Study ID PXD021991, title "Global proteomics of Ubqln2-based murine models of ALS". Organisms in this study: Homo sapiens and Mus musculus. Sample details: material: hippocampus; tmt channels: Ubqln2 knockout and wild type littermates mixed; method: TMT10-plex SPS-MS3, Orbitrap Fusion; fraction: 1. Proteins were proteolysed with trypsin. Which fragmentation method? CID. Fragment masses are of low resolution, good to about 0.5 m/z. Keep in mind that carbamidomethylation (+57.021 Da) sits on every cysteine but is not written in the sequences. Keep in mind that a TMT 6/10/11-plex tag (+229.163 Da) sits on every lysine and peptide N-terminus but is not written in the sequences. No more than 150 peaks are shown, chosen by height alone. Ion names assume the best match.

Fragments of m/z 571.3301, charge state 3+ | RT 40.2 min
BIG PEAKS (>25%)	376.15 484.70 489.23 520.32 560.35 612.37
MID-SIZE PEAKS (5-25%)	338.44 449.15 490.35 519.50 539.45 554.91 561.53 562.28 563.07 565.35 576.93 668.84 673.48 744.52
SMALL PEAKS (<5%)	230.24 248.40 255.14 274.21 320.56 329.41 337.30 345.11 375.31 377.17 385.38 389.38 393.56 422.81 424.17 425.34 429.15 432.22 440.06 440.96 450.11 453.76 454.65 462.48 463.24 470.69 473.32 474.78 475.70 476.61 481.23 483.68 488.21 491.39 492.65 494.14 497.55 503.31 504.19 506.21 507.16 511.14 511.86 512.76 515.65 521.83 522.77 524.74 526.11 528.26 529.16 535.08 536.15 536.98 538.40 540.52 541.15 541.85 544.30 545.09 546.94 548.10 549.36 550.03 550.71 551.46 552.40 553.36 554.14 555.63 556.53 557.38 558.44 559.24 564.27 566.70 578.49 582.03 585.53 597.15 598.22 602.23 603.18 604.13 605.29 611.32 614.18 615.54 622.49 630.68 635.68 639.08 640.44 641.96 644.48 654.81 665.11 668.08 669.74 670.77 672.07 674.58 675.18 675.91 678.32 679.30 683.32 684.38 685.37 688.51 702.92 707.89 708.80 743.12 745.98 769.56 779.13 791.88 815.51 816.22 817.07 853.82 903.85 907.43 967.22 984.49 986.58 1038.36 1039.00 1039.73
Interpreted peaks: y1 (376.15) | y2 (489.23) | y3 (560.35) | y4 (673.48) | y5 (744.52) | y6 (815.51) | y11^2+ (684.38) | b6^2+ (449.15) | b7^2+ (484.70) | b8^2+ (520.32) | b9^2+ (576.93) | b10^2+ (612.37) | b11^2+ (668.84) | parent-H2O^3+ (565.35) | y1 isotope (377.17) | y2 isotope (490.35) | y3 isotope (561.53) | y4 isotope (674.58)
First choice: N[Deamidated]ASHEQAAIALK - 98%
Mods: deamidation on N1
Elemental formula: C69[13C]8H128N18[15N]2O23
Theoretical neutral mass: 1710.9670 Da
Share of listed intensity explained: 63%
Backbone bonds with an ion: 7 of 11
Neutral mass: 1710.968 Da